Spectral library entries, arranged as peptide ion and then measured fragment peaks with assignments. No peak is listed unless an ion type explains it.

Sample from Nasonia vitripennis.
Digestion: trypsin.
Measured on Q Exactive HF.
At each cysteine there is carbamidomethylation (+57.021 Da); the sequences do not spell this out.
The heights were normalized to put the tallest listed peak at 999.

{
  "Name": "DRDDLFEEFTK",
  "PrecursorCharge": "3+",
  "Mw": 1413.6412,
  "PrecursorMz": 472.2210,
  "x": [102.055,120.081,129.102,130.086,147.112,221.127,230.150,248.160,249.122,259.092,277.117,387.159,388.149,395.228,406.158,502.188,506.261,524.270,587.280,615.271,635.301,653.312,762.341,800.381],
  "int": [73,999,139,85,145,16,45,157,81,39,70,60,21,124,38,732,45,135,20,473,113,302,86,99],
  "annotation": ["immonium E","immonium F","y1-H2O+","y1-NH3+","y1+","FT-CO internal","y2-H2O+","y2+","FT internal","EE internal","FE internal","b3+","FEE-H2O internal","y3+","FEE internal","b4+","y4-H2O+","y4+","a5+","b5+","y5-H2O+","y5+","b6+","y6+"]
}
Match confidence: 0.99

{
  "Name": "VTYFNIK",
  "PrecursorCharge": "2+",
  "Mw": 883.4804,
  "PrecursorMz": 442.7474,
  "x": [72.081,74.061,84.081,86.097,87.056,120.081,129.102,130.086,136.075,147.113,173.128,183.112,201.123,237.123,260.196,262.118,265.117,283.143,311.138,357.212,374.240,425.181,504.279,521.307,526.229,538.263,684.369,785.419],
  "int": [999,42,18,102,34,49,45,21,178,70,446,33,197,77,72,74,37,35,68,42,110,137,22,193,54,13,261,110],
  "annotation": ["immonium V","immonium T","immonium K-NH3","immonium L/I","immonium N","immonium F","y1-H2O+","y1-NH3+","immonium Y","y1+","a2+","b2-H2O+","b2+","TY-CO internal","y2+","FN internal","TY internal","YF-CO internal","YF internal","y3-NH3+","y3+","YFN internal","y4-NH3+","y4+","TYFN internal","YFNI internal","y5+","y6+"]
}
Match confidence: 0.99

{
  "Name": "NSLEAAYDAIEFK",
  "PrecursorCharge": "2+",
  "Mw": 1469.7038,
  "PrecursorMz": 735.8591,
  "x": [120.081,129.102,130.086,136.075,147.112,173.128,174.087,201.123,202.082,215.139,243.133,294.180,297.155,298.138,315.165,405.211,423.224,536.305,607.348,722.373,885.433,956.469,1027.508,1156.549,1269.640],
  "int": [576,814,234,594,444,354,522,505,999,973,540,423,488,269,923,333,331,210,361,431,703,745,958,841,287],
  "annotation": ["immonium F","y1-H2O+","y1-NH3+","immonium Y","y1+","SL-CO internal","a2+","SL internal","b2+","LE-CO internal","LE internal","y2+","b3-H2O+","b3-NH3+","b3+","y3-H2O+","y3+","y4+","y5+","y6+","y7+","y8+","y9+","y10+","y11+"]
}
Match confidence: 0.99